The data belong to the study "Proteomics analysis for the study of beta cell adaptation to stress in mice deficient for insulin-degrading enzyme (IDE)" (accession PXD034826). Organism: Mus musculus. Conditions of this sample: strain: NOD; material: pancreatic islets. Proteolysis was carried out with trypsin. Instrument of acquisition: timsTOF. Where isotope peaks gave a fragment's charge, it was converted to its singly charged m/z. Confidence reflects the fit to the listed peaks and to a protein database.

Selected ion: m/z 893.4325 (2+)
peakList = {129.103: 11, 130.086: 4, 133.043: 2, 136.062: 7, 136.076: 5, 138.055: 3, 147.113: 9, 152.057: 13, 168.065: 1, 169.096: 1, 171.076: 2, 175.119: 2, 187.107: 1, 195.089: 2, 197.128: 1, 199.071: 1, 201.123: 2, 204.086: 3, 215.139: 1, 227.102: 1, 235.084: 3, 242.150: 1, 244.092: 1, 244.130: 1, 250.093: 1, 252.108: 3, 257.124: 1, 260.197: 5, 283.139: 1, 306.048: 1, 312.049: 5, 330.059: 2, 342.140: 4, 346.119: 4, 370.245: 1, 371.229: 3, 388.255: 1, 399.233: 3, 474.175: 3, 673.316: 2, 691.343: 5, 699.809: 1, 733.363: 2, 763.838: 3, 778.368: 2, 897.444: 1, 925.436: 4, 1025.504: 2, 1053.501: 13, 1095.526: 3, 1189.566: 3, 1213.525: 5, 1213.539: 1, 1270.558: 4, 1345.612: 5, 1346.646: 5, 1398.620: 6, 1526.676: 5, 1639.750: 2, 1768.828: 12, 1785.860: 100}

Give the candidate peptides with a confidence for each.
RLEYESFQC[Carbamidomethyl]GQQIK (confidence 0.99)

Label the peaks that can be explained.
  129.103 y1-H2O
  130.086 y1-NH3
  133.043 imm. C(cam)
  136.076 imm. Y
  147.113 y1
  260.197 y2
  346.119 internal QC[Carbamidomethyl]G
  370.245 y3-H2O
  371.229 y3-NH3
  388.255 y3
  399.233 b3
  474.175 internal QC[Carbamidomethyl]GQ
  691.343 b5
  699.809 b11++
  733.363 y6
  763.838 b12++
  778.368 b6
  897.444 a7
  925.436 b7
  1025.504 a8
  1053.501 b8
  1095.526 y9
  1213.525 b9
  1270.558 b10
  1398.620 b11
  1526.676 b12
  1639.750 b13
  1785.860 precursor